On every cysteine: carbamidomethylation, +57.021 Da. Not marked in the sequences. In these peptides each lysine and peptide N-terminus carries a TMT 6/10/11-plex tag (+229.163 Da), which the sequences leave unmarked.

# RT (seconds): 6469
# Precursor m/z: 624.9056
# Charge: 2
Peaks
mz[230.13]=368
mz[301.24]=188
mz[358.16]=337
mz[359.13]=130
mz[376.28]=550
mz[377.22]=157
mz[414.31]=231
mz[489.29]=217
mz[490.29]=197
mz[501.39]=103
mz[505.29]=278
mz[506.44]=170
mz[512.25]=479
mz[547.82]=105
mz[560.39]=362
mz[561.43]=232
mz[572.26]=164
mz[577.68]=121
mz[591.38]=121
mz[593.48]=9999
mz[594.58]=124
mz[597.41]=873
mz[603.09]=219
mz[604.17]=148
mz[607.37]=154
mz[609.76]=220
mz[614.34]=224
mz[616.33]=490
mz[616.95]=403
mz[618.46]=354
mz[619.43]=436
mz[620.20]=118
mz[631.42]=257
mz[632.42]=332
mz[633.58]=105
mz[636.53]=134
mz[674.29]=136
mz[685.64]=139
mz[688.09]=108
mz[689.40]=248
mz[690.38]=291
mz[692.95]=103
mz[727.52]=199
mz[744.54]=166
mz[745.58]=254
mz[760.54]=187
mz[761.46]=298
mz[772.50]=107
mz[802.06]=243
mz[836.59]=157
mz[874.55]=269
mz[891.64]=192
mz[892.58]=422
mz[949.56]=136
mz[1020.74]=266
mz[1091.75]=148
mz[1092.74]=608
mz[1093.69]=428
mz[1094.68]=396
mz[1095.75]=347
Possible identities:
1. QFIAAIK (0.90)
Modifications: only the fixed ones
Molecular formula: C54[13C]8H103N11[15N]2O13
Theoretical neutral mass: 1247.8007 Da
Protein match: Rho GTPase-activating protein 27 (ARHGAP27, Q6ZUM4)
Organism: Homo sapiens
Observed mass: 1247.797 Da
Order not fixed by the main ion series: Q1-F2
Assignments: y1 (376.28), y1 isotope (377.22), y2 (489.29), b2 (505.29), y3 (560.39), y4-NH3 (614.34), b3 (618.46), y4 (631.42), b4 (689.40), y6-NH3 (874.55)

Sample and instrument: Sampled organism(s): Homo sapiens. The protease here was trypsin. The spectra come from Orbitrap Fusion, and fragmentation was by CID. Fragment m/z values are accurate only to about 0.5.